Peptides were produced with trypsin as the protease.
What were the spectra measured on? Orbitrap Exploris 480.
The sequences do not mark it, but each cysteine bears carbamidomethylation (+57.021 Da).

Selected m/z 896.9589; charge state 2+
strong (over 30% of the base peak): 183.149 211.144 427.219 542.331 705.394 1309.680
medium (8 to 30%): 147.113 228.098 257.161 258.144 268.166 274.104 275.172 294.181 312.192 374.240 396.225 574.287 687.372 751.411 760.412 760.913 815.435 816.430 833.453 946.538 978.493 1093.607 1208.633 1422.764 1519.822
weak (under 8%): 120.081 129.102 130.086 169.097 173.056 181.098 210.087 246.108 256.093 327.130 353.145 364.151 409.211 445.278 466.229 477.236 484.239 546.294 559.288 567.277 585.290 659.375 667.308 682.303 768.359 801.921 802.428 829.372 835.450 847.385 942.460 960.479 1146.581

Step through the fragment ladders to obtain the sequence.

For precursor m/z 896.9589 and charge 2+: neutral mass 1791.903 Da.

y series | from C-terminus | start H2O + H+ (19.018):
y1 147.113: +128.095 = K
y2 275.172: +128.059 = Q
y3 374.240: +99.068 = V
y4 445.278: +71.038 = A
y5 542.331: +97.053 = P
y6 705.394: +163.063 = Y
y7 833.453: +128.059 = Q
y8 946.538: +113.085 = L/I
y9 1093.607: +147.069 = F
y10 1208.633: +115.026 = D
y11 1309.680: +101.047 = T
y12 1422.764: +113.084 = L/I
y13 1519.822: +97.058 = P
Gap from the last y ion to MH+: 273.09 = a stretch of undetermined residues

b series, N-terminal end first, starting from the mass of a proton (1.007):
b2 173.056: +172.049 = a gap, perhaps D + G
b3 274.104: +101.048 = T
b5 484.239: +210.135 = a gap, perhaps L/I + P
b6 585.290: +101.051 = T
b8 847.385: +262.095 = a gap, perhaps D + F, or M + M

Putting the steps together: [172.049 Da]TPLTDFLQYPAVQK. This is not a full sequence. Leu and Ile weigh the same, so both are written L.

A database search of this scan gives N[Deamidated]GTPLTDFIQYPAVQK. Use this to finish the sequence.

- N[Deamidated]G: calculated 172.048, observed 172.049
The whole peptide comes to 1791.904 Da, against 1791.903 measured.

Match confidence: 0.99
Annotated peaks:
imm. F	120.081
y1-H2O	129.102
y1-NH3	130.086
y1	147.113
int. PA	169.097
b2	173.056
int. PL-CO	183.149
int. PL	211.144
a3	246.108
b3-H2O	256.093
y2-H2O	257.161
y2-NH3	258.144
int. PAV	268.166
b3	274.104
y2	275.172
int. TPL-H2O	294.181
int. TPL	312.192
b4-H2O	353.145
int. TDF	364.151
y3	374.240
int. PAVQ	396.225
int. PLTD	427.219
y4	445.278
b5-H2O	466.229
int. LTDF	477.236
b5	484.239
y5	542.331
b6-H2O	567.277
int. PLTDF	574.287
b6	585.290
b7-H2O	682.303
int. PLTDFI	687.372
y6	705.394
y13-H2O^2	751.411
y13^2	760.412
y13^2+i	760.913
y14-NH3^2	802.428
y7-NH3	816.430
b8-H2O	829.372
y7	833.453
b8	847.385
b9-H2O	942.460
y8	946.538
y9	1093.607
y10	1208.633
y11	1309.680
y12	1422.764
y13	1519.822